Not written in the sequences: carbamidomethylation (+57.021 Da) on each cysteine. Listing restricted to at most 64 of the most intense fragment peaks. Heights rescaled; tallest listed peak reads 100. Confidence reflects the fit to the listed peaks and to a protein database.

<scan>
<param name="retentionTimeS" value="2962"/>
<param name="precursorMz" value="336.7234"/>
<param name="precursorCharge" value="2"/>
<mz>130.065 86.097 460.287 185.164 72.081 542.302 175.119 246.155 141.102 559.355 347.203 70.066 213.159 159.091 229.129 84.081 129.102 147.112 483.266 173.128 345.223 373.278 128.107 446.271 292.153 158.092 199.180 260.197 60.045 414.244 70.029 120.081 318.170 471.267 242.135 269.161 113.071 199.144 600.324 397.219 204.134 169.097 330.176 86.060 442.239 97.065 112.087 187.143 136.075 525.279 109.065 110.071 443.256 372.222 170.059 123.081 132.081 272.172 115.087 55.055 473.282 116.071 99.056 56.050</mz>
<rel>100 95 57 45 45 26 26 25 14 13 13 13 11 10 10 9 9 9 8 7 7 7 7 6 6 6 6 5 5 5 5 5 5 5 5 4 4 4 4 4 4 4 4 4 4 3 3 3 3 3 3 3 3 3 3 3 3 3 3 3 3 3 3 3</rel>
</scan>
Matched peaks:
147.11 y1 +K
204.13 y2 +G
460.29 y5 +AKG
559.36 y6 +V
213.16 b2 +LV
129.10 y1-H2O
372.22 y4-NH3
443.26 y5-NH3
185.16 a2
72.08 V immonium
84.08 K-NH3 immonium
86.10 L/I immonium
Suggested sequence: LVAKGGK 80%; alternatively something else 20%

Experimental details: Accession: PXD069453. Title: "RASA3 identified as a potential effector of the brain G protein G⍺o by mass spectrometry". Organism: Mus musculus. The sample: material: whole brain lysate immunoprecipitate; treatment: anti-Gαo IP, GTPγS; dose: 100 µM nucleotide; extract: gel plug in-gel tryptic digest. Protein digestion was performed with trypsin. Measurements were performed with Q Exactive Plus as the instrument.